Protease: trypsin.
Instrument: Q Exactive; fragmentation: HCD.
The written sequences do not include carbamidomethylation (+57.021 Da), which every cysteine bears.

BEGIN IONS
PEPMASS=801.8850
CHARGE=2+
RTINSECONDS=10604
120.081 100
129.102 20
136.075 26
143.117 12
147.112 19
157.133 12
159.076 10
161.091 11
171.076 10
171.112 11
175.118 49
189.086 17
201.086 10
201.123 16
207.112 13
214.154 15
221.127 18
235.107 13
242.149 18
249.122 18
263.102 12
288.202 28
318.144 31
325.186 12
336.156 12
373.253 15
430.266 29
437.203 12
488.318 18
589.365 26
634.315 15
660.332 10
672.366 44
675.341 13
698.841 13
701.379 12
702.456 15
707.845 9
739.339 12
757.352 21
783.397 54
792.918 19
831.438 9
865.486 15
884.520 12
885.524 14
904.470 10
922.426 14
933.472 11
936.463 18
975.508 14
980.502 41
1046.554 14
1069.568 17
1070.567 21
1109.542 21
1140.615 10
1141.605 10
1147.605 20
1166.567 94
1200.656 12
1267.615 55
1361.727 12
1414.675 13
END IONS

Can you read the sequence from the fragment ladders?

Precursor record: m/z 801.8850 | charge 2+ | neutral mass 1601.755 Da.

y-ion ladder, read starting at the C-terminus, from H2O plus a proton (19.018):
y1 175.118: +156.100 = R
y2 288.202: +113.084 = L/I
y4 488.318: +200.116 = a gap, perhaps L/I + S, or T + V
y5 589.365: +101.047 = T
y6 702.456: +113.091 = L/I
y7 865.486: +163.030 = M(+31.99)
y8 980.502: +115.016 = D
y9 1109.542: +129.040 = E
y10 1166.567: +57.025 = G
y11 1267.615: +101.048 = T
y12 1414.675: +147.060 = F
Whole peptide (MH+) minus the last y ion: 188.09 = a gap, perhaps S + T

b series read N-terminus first; origin at a proton (1.007):
b2 189.086: +188.079 = a gap, perhaps G + M, or S + T
b3 336.156: +147.070 = F
b4 437.203: +101.047 = T

Together the steps give [gap 188.079]FTGEDM[Dioxidation]LT[gap 200.116]LR, with each open stretch written as its mass. L is written for L/I.

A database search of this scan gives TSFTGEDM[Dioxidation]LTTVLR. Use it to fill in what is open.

188.079 Da is TS, whose residues add up to 188.080.
200.116 Da is TV, whose residues add up to 200.116.
The peptide's calculated mass is 1601.761 Da.

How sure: strong
Assignments: 120.08 (imm F); 1166.57 (y10+); 1267.62 (y11+); 175.12 (y1+); 980.50 (y8+); 318.14 (b3-H2O+); 288.20 (y2+); 589.37 (y5+); 1109.54 (y9+); 221.13 (int FT-CO); 249.12 (int FT); 488.32 (y4+); 189.09 (b2+); 201.12 (int TV); 865.49 (y7+); 702.46 (y6+); 634.32 (y11++); 1414.68 (y12+); 698.84 (y12-H2O++); 235.11 (int SF); 207.11 (int SF-CO); 437.20 (b4+); 336.16 (b3+); 161.09 (a2+); 159.08 (int TG); 171.08 (b2-H2O+); 707.85 (y12++)